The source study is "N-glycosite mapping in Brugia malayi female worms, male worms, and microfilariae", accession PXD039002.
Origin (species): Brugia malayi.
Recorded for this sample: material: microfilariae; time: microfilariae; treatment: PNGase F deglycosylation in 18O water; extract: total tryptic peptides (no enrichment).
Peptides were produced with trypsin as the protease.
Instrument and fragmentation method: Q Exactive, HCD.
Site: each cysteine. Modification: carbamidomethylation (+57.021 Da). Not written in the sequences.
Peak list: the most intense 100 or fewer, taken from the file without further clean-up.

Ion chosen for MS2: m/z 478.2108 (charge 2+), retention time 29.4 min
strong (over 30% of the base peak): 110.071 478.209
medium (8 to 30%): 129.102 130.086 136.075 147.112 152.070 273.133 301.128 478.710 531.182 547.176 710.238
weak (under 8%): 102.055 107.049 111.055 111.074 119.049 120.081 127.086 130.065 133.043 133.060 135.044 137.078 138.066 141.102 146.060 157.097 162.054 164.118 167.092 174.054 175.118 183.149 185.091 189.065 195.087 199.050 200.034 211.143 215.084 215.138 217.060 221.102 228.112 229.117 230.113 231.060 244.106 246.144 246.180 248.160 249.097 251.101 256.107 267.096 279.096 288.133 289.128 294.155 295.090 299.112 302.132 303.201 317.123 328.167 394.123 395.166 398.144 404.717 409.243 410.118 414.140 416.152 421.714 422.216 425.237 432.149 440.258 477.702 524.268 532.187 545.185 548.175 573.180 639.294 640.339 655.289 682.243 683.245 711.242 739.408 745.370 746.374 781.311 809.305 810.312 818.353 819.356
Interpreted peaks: no ion series assigned
Shortlist: unknown